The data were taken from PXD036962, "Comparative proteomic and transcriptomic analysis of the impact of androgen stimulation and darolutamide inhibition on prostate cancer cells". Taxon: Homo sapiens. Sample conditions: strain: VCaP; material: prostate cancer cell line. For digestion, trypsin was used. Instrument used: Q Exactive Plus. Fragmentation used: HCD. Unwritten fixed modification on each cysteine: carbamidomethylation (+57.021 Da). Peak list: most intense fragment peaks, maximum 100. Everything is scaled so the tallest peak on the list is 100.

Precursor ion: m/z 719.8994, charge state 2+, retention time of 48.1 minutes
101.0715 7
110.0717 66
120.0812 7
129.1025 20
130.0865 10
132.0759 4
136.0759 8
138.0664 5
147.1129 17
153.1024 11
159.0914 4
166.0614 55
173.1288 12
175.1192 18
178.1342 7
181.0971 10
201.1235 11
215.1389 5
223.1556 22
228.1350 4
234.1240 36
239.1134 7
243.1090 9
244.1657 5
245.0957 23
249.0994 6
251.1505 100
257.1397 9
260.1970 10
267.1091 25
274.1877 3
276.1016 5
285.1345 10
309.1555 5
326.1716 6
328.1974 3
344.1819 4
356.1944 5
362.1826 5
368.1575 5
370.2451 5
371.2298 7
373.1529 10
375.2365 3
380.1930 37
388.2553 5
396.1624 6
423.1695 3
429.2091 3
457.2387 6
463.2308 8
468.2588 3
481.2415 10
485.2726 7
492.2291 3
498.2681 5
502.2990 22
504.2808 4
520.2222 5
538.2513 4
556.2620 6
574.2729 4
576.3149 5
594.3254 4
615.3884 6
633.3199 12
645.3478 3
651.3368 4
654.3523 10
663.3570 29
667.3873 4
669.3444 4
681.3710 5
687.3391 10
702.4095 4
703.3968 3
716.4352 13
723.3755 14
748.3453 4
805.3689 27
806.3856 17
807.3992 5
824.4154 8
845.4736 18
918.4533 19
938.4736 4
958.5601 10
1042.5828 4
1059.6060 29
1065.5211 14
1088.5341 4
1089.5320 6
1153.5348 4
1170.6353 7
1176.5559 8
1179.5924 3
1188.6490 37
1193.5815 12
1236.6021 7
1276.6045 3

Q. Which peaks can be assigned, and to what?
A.
mz,ion
147.11,y1
260.20,y2
388.26,y3
502.30,y4
615.39,y5
716.44,y6
845.47,y7
958.56,y8
1059.61,y9
1188.65,y10
663.36,y11++
251.15,b2
380.19,b3
481.24,b4
594.33,b5
824.42,b7
1179.59,b10
129.10,y1-H2O
130.09,y1-NH3
370.25,y3-H2O
371.23,y3-NH3
485.27,y4-NH3
1042.58,y9-NH3
1170.64,y10-H2O
654.35,y11-H2O++
463.23,b4-H2O
576.31,b5-H2O
223.16,a2
215.14,internal TI
228.14,internal IN
239.11,internal HE-CO
243.11,internal NQ
249.10,internal HE-H2O
267.11,internal HE
326.17,internal ETI-H2O
344.18,internal ETI
356.19,internal INQ
368.16,internal HET
457.24,internal TINQ
101.07,Q immonium
110.07,H immonium

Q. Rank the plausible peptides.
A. IHETIETINQLK - 0.99

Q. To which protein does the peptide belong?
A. SWI/SNF-related matrix-associated actin-dependent regulator of chromatin subfamily D member 1 (SMARCD1, Q96GM5), residues 424 to 435.

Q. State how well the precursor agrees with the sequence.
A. The calculated m/z is 719.8986, so the error is +1.0 ppm.

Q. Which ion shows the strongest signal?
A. The ion b2 accounts for m/z 251.1505: the first 2 residues (IH), charge 1+.